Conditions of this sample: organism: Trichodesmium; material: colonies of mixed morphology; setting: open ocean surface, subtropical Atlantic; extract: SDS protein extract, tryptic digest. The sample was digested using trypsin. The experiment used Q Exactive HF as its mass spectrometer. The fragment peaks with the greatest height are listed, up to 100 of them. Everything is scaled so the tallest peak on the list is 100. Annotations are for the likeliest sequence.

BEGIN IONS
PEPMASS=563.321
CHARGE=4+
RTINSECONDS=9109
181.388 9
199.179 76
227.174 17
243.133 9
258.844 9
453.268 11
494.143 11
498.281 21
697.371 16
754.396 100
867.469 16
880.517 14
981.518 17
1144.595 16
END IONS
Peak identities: 498.281 (y_4), 697.371 (y_6), 754.396 (y_7), 867.469 (y_8), 981.518 (y_9), 1144.595 (y_10), 227.174 (b_2), 199.179 (a_2), 243.133 (int. IE), 453.268 (int. PLEI)
Matches:
#1 IIEAVKPLEIYNLGAQSHVR, probability 90%
Modified residues: none | Molecular formula: C102H168N28O29 | Matched intensity: 88% | Bonds covered: 7 of 19 | Precursor neutral mass: 2249.255 Da | Stretches of unproven order: E3-I10, A15-Q16, S17-R20